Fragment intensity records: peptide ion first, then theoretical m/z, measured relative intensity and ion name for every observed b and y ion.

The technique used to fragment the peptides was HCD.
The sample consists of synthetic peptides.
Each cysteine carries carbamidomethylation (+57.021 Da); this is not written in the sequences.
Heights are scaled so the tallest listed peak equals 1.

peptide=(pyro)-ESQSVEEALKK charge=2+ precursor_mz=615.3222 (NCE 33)
147.113 (0.30) y_1
199.071 (0.15) b_2
275.208 (0.52) y_2
327.130 (0.49) b_3
388.292 (0.21) y_3
408.745 (0.03) y_7^2
414.162 (0.42) b_4
452.261 (0.12) y_8^2
459.329 (0.26) y_4
513.230 (0.16) b_5
516.290 (0.03) y_9^2
559.806 (0.02) y_10^2
588.372 (0.33) y_5
642.273 (0.10) b_6
717.414 (1.00) y_6
771.316 (0.07) b_7
816.483 (0.37) y_7
842.353 (0.05) b_8
903.515 (0.48) y_8

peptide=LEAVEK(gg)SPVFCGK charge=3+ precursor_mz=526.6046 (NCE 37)
147.113 (0.17) y_1
204.134 (0.28) y_2
243.134 (0.54) b_2
314.171 (0.30) b_3
354.181 (0.22) y_6^2
364.165 (0.59) y_3
511.233 (0.87) y_4
542.282 (0.05) b_5
610.302 (0.23) y_5
707.354 (1.00) y_6
794.387 (0.55) y_7
1036.524 (0.08) y_8
1165.567 (0.07) y_9

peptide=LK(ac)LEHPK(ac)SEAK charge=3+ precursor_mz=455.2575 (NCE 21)
147.113 (0.05) y_1
218.150 (0.23) y_2
284.197 (0.26) b_2
332.195 (0.16) b_5^2
351.195 (0.45) y_6^2
397.281 (0.04) b_3
419.725 (0.12) y_7^2
434.225 (0.02) y_4
465.774 (0.03) b_7^2
484.246 (0.13) y_8^2
509.290 (0.03) b_8^2
526.324 (0.05) b_4
540.788 (1.00) y_9^2
573.811 (0.19) b_9^2
604.330 (0.01) y_5
609.330 (0.04) b_10^2
625.841 (0.66) y_10^2
663.382 (0.16) b_5
701.383 (0.27) y_6
930.541 (0.01) b_7

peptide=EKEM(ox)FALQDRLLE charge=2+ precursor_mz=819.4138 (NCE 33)
148.060 (0.09) y_1
258.145 (0.17) b_2
261.145 (0.07) y_2
387.187 (0.40) b_3
530.330 (0.41) y_4
534.223 (0.08) b_4
632.803 (0.08) b_10^2
645.357 (0.30) y_5
681.291 (0.03) b_5
689.345 (0.12) b_11^2
745.887 (0.12) b_12^2
752.328 (0.04) b_6
754.893 (0.19) y_12^2
773.415 (0.55) y_6
865.412 (0.03) b_7
886.499 (0.81) y_7
957.536 (1.00) y_8
1104.605 (0.77) y_9
1108.498 (0.02) b_9
1251.640 (0.18) y_10
1380.683 (0.20) y_11

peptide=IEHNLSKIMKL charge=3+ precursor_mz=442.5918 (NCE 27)
132.102 (0.38) y_1
243.134 (0.21) b_2
252.664 (0.02) y_4^2
260.197 (0.20) y_2
316.712 (0.03) y_5^2
347.680 (0.02) b_6^2
380.193 (0.08) b_3
391.237 (0.15) y_3
468.269 (0.04) b_8^2
473.791 (0.03) y_8^2
494.236 (0.11) b_4
504.321 (0.11) y_4
542.321 (1.00) y_9^2
597.837 (0.36) b_10^2
606.842 (0.95) y_10^2
632.416 (0.06) y_5
694.352 (0.06) b_6
719.448 (0.09) y_6
822.447 (0.04) b_7
832.532 (0.06) y_7
946.575 (0.14) y_8
1066.571 (0.03) b_9

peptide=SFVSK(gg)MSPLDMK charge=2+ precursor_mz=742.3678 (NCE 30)
147.113 (0.20) y_1
235.108 (1.00) b_2
278.153 (0.47) y_2
334.176 (0.24) b_3
393.180 (0.19) y_3
421.208 (0.06) b_4
506.264 (0.07) y_4
532.267 (0.17) y_8^2
575.783 (0.32) y_9^2
603.317 (0.64) y_5
625.318 (0.22) y_10^2
663.346 (0.10) b_5
690.349 (0.59) y_6
794.387 (0.08) b_6
821.390 (0.73) y_7
881.419 (0.07) b_7
1063.527 (0.27) y_8
1150.559 (0.78) y_9
1206.582 (0.06) b_10
1249.628 (0.21) y_10

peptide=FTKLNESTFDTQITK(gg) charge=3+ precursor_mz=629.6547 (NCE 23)
249.123 (0.09) b_2
261.156 (0.74) y_1
362.203 (1.00) y_2
377.218 (0.05) b_3
410.714 (0.23) b_7^2
461.237 (0.12) b_8^2
475.287 (0.22) y_3
483.748 (0.09) y_7^2
490.302 (0.06) b_4
534.272 (0.05) y_8^2
534.772 (0.05) b_9^2
592.285 (0.22) b_10^2
603.346 (0.08) y_4
604.345 (0.11) b_5
642.809 (0.18) b_11^2
704.394 (0.20) y_5
706.838 (0.29) b_12^2
733.388 (0.19) b_6
763.380 (0.26) b_13^2
813.904 (0.29) b_14^2
819.421 (0.52) y_6
819.920 (0.10) y_13^2
820.420 (0.39) b_7
870.444 (0.09) y_14^2
921.468 (0.27) b_8
966.489 (0.42) y_7
1067.537 (0.15) y_8
1068.536 (0.12) b_9
1183.563 (0.05) b_10

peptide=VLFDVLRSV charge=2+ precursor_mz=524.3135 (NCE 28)
205.118 (0.02) y_2
213.160 (0.31) b_2
360.228 (0.01) b_3
361.219 (0.05) y_3
418.237 (0.06) y_7^2
474.303 (0.14) y_4
474.779 (0.01) y_8^2
475.255 (0.03) b_4
573.372 (0.18) y_5
688.399 (0.33) y_6
835.467 (1.00) y_7
843.509 (0.02) b_7
948.551 (0.11) y_8

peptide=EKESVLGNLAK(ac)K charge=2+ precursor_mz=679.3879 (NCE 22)
147.113 (0.28) y_1
258.145 (0.10) b_2
317.218 (0.12) y_2
387.187 (0.09) b_3
388.255 (0.22) y_3
501.340 (0.09) y_4
573.288 (0.26) b_5
614.867 (0.33) y_11^2
672.404 (1.00) y_6
686.372 (0.32) b_6
785.488 (0.90) y_7
884.556 (0.34) y_8
971.588 (0.45) y_9
1041.557 (0.08) b_10
1100.631 (0.63) y_10
1211.663 (0.32) b_11

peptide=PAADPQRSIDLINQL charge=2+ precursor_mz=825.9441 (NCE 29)
132.102 (0.03) y_1
169.097 (0.39) b_2
240.134 (0.23) b_3
260.160 (0.27) y_2
355.161 (1.00) b_4
374.203 (0.42) y_3
412.206 (0.02) b_8^2
468.749 (0.04) b_9^2
487.287 (0.06) y_4
526.262 (0.93) b_10^2
582.804 (0.81) b_11^2
600.372 (0.02) y_5
639.346 (0.20) b_12^2
648.867 (0.02) y_11^2
696.367 (0.41) b_13^2
715.398 (0.01) y_6
736.374 (0.07) b_7
760.397 (0.34) b_14^2
823.406 (0.05) b_8
936.490 (0.18) b_9
1051.517 (0.55) b_10
1071.616 (0.03) y_9
1164.601 (0.53) b_11
1199.674 (0.01) y_10
1277.685 (0.75) b_12
1296.727 (0.38) y_11
1391.728 (0.30) b_13
1411.754 (0.06) y_12
1482.791 (0.06) y_13
1553.828 (0.02) y_14